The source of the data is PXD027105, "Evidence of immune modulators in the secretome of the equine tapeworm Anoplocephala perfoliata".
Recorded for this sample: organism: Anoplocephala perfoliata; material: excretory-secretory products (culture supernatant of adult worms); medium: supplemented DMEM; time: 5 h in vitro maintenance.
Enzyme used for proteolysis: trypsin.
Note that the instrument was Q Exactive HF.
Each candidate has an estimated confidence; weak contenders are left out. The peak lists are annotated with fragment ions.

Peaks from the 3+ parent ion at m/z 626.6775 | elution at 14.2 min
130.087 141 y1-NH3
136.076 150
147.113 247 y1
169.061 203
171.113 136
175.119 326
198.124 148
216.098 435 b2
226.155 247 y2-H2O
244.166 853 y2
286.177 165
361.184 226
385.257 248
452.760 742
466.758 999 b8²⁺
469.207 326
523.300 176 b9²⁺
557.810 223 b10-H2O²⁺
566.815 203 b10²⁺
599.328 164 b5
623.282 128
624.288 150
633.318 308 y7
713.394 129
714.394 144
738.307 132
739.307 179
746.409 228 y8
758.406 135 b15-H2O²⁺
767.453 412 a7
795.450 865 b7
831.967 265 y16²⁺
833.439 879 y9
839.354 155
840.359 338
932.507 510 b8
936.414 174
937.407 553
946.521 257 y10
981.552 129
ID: SQLNRPVHISLSGGSTPK, 99%
Error: -0.7 ppm | Share of listed intensity explained: 61% | Bond coverage: 9 of 17 | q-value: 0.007 | Observed mass: 1877.011 Da | Termini: one end was not made by the enzyme | Order taken from the database: S1-Q2, L3-R5, P6-V7, S12-T16